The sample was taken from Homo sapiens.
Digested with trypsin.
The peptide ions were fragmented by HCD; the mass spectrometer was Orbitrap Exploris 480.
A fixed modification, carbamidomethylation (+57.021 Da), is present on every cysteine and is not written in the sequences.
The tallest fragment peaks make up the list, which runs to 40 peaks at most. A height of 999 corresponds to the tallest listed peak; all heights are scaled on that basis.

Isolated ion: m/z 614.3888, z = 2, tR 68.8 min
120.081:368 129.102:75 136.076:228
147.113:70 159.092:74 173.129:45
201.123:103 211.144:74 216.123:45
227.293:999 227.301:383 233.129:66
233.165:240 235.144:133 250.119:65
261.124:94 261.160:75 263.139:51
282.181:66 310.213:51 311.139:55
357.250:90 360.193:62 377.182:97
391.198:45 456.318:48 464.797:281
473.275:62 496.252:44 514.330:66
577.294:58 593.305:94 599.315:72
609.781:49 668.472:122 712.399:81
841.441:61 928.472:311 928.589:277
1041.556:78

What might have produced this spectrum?
#1 LSVPYVIVPLK (near certain, 99%)

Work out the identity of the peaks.
464.797: y8++
928.589: y8
136.076: immonium Y
668.472: y6
201.123: b2
357.250: y3
129.102: y1-H2O
147.113: y1
282.181: b3-H2O
514.330: y9++
360.193: VPY internal
473.275: PYVI internal
310.213: IVP internal
456.318: y4
173.129: a2

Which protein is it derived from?
Complement C3 (C3, P01024), residues 894 to 904.

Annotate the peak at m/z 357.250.
mz=357.250; ion=y3; description=the last 3 residues (PLK), charge 1+